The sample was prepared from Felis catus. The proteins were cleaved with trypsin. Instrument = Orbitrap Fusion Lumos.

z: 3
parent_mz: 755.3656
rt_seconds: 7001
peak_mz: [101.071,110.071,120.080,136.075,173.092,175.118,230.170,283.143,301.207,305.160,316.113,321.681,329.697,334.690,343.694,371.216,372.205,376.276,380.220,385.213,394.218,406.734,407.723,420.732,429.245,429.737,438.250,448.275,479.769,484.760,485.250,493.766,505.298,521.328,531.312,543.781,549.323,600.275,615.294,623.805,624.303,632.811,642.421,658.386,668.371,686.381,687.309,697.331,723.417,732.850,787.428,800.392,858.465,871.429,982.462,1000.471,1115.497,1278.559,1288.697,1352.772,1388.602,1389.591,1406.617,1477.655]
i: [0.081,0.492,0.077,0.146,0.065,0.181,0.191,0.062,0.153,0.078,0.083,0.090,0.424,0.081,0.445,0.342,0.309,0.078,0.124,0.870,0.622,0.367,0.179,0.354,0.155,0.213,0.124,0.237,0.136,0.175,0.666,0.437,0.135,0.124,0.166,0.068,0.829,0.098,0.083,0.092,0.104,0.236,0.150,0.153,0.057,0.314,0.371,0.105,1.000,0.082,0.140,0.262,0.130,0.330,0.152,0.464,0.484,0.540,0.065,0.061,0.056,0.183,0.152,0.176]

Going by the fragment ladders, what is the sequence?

Given a precursor m/z of 755.3656 and a charge of 3+, the neutral mass equals 2263.075 Da.

Series: y; read from: C-terminus; start: water plus a proton (19.018):
y1 175.118: +156.100 = R
y3 485.250: +310.132 = possibly F + Y (order not shown)
y4 600.275: +115.025 = D
y5 687.309: +87.034 = S
y6 800.392: +113.083 = L/I
y7 871.429: +71.037 = A
y8 1000.471: +129.042 = E
y9 1115.497: +115.026 = D
y10 1278.559: +163.062 = Y
y11 1406.617: +128.058 = Q
y12 1477.655: +71.038 = A
Going from the last y ion to the whole peptide (MH+): 786.43 = a gap that this step does not resolve

b ladder from the N-terminus, baseline proton = 1.007:
b1 301.207: +300.200 = A with the terminal +229.16
b2 448.275: +147.068 = F
b3 549.323: +101.048 = T
b4 686.381: +137.058 = H
b5 787.428: +101.047 = T
b6 858.465: +71.037 = A

Combined: [TMT6plex]-AFTHTAQYDEALSD[310.132]R. These steps give only the mass of each gap. L stands for leucine or isoleucine, which have the same mass.

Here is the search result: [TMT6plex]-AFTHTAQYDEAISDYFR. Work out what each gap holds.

YF accounts for the 310.132 gap (calc. 310.132).
Its calculated mass is 2263.075 Da, and the precursor gives 2263.075.

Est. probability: 99%
Assignments: 175.118: y1+ +R; 485.250: y3+ +YF; 600.275: y4+ +D; 687.309: y5+ +S; 800.392: y6+ +I; 871.429: y7+ +A; 1000.471: y8+ +E; 1115.497: y9+ +D; 1278.559: y10+ +Y; 1406.617: y11+ +Q; 1477.655: y12+ +A; 301.207: b1+ +[TMT6plex]-A; 448.275: b2+ +F; 549.323: b3+ +T; 686.381: b4+ +H; 343.694: b4++; 787.428: b5+ +T; 394.218: b5++; 858.465: b6+ +A; 429.737: b6++; 493.766: b7++ +Q; 632.811: b9++ +YD; 697.331: b10++ +E; 732.850: b11++ +A; 305.160: y2-NH3+; 1388.602: y11-H2O+; 1389.591: y11-NH3+; 531.312: b3-H2O+; 668.371: b4-H2O+; 334.690: b4-H2O++; 385.213: b5-H2O++; 420.732: b6-H2O++; 484.760: b7-H2O++; 623.805: b9-H2O++; 624.303: b9-NH3++; 521.328: a3+; 658.386: a4+; 173.092: int(TA); 316.113: int(DEA); 101.071: Q immonium; 110.071: H immonium; 120.080: F immonium; 136.075: Y immonium; 230.170: cleaved tag